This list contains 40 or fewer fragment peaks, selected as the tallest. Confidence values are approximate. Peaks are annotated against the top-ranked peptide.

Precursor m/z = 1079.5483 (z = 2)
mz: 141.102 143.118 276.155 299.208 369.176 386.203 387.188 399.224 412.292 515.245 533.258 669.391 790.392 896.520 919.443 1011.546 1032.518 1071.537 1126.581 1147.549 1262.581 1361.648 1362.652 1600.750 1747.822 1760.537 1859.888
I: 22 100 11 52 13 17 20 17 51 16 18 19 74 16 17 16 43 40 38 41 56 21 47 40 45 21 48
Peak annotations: [(143.118, "a1"), (276.155, "y2"), (299.208, "b2"), (386.203, "y3-H2O"), (387.188, "y3-NH3"), (412.292, "b3"), (515.245, "y4-H2O"), (533.258, "y4"), (669.391, "b5"), (790.392, "y7"), (896.520, "b7"), (919.443, "y8"), (1011.546, "b8"), (1032.518, "y9"), (1126.581, "b9"), (1147.549, "y10"), (1262.581, "y11"), (1361.648, "y12"), (1600.750, "y14-NH3"), (1859.888, "y16")]
Candidate: [+57.0215]-IKLEQQVDDLEGSLEQEK, probability 65%; IK[+57.0215]LEQQVDDLEGSLEQEK, probability 5%
Same sequence; the site is what is uncertain.

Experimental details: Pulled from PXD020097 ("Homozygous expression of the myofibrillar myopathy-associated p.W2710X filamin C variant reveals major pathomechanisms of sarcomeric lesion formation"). The sample originates from Mus musculus. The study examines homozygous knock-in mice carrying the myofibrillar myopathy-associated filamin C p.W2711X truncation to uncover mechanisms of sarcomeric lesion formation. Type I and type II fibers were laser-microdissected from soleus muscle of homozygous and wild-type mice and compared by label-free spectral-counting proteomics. The sample: material: soleus muscle fiber sarcoplasm, laser-microdissected; extract: tryptic digest. Peptides were generated by digestion with trypsin. The instrument in this experiment was Q Exactive.